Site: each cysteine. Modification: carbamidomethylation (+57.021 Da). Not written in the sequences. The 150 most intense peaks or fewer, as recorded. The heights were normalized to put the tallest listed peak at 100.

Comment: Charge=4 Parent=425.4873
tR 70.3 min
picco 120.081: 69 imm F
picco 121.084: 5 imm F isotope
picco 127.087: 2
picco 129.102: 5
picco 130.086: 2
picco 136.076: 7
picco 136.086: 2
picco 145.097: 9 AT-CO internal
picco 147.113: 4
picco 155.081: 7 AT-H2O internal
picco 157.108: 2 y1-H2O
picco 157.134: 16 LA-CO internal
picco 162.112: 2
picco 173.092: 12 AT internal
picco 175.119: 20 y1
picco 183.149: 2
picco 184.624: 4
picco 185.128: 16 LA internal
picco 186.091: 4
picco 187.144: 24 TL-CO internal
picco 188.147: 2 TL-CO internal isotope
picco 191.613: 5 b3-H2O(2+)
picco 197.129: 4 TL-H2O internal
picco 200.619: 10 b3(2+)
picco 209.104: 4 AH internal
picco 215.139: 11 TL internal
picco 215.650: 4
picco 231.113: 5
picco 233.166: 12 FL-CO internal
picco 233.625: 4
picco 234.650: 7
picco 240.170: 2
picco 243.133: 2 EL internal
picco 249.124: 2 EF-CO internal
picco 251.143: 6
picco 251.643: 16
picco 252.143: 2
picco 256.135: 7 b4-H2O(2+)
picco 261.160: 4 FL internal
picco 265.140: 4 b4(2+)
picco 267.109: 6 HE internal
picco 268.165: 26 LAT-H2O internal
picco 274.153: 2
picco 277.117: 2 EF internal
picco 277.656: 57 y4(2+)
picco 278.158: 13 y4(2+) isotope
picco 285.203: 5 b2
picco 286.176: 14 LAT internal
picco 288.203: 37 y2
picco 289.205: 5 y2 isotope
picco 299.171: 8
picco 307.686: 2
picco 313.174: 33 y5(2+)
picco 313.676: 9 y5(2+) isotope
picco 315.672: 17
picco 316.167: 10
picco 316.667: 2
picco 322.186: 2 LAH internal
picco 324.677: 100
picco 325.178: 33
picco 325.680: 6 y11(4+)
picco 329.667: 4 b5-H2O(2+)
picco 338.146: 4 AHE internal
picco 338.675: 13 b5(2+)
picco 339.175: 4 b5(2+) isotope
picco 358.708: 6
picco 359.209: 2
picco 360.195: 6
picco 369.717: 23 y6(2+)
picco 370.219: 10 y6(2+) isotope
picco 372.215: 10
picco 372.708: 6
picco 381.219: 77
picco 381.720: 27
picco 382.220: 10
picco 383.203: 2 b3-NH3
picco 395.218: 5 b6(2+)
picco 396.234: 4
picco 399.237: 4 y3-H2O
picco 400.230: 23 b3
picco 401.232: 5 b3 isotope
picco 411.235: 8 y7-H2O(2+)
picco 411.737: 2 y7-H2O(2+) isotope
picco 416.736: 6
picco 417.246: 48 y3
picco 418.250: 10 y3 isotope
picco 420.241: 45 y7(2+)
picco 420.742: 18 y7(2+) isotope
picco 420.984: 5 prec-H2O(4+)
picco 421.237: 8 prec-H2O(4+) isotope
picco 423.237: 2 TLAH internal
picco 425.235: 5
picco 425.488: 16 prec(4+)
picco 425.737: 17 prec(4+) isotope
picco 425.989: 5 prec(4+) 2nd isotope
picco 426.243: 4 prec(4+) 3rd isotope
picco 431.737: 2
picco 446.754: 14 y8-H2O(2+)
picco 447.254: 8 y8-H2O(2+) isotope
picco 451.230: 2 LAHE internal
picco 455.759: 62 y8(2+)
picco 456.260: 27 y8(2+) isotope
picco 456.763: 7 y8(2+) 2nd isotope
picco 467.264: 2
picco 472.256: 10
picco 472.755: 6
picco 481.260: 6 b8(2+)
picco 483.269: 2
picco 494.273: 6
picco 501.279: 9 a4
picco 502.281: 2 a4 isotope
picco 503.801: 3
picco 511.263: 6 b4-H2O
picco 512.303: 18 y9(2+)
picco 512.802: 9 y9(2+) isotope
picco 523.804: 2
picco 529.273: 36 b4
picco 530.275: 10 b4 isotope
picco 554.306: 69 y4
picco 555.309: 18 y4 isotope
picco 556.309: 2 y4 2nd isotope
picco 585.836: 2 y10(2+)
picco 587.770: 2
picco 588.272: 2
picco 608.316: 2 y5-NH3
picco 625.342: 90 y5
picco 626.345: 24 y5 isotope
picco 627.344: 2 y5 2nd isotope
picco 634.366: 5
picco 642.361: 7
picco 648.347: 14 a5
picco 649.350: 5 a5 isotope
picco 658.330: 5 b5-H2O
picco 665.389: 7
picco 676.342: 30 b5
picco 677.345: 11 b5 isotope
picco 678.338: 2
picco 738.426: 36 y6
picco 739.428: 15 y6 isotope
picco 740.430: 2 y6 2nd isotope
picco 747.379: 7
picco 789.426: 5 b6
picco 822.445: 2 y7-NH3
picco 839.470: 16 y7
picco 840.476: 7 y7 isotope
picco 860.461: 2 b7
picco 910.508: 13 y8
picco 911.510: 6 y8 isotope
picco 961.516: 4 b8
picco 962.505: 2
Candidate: RKDEFLATLAHELR (prob. 99%)
Mods: none | Calculated mass: 1697.9213 Da | Precursor error: -0.7 ppm | Intensity explained: 74% | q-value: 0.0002 | Residues the ladder does not order: R1-K2

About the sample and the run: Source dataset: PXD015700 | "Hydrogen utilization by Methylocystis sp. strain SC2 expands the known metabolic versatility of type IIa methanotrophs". The analysed material came from Methylocystis hydrogenophila. Sample details: strain: SC2; material: cells. Enzyme used for proteolysis: trypsin. Measured on Q Exactive.